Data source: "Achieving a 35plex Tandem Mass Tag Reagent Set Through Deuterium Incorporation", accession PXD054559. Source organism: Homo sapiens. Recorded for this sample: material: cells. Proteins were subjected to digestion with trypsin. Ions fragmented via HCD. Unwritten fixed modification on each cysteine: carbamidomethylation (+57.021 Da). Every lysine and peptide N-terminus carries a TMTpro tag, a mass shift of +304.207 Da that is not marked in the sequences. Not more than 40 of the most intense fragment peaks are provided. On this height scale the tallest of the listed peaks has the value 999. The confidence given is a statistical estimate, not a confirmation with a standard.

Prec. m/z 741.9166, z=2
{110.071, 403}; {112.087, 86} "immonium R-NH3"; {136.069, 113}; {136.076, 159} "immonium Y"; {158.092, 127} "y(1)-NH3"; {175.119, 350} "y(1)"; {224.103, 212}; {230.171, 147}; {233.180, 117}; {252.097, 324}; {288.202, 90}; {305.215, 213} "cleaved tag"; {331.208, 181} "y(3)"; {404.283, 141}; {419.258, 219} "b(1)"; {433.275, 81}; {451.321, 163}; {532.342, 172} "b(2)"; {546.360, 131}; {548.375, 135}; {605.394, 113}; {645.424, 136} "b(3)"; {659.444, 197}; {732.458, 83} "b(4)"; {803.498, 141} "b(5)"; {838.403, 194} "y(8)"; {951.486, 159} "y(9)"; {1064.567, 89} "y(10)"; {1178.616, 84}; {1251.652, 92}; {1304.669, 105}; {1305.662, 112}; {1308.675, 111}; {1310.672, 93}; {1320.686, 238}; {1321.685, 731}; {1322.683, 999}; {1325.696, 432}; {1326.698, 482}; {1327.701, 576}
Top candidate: NLLSAYGEVGR (confident)
PTMs: only the fixed ones; Monoisotopic mass: 1481.8163 Da; Precursor error: +1.6 ppm; Explained intensity: 26%; Bonds covered: 7 of 10; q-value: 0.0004; Taxon: Homo sapiens; Neutral mass: 1481.819 Da; Order taken from the database: Y6-E8, V9-G10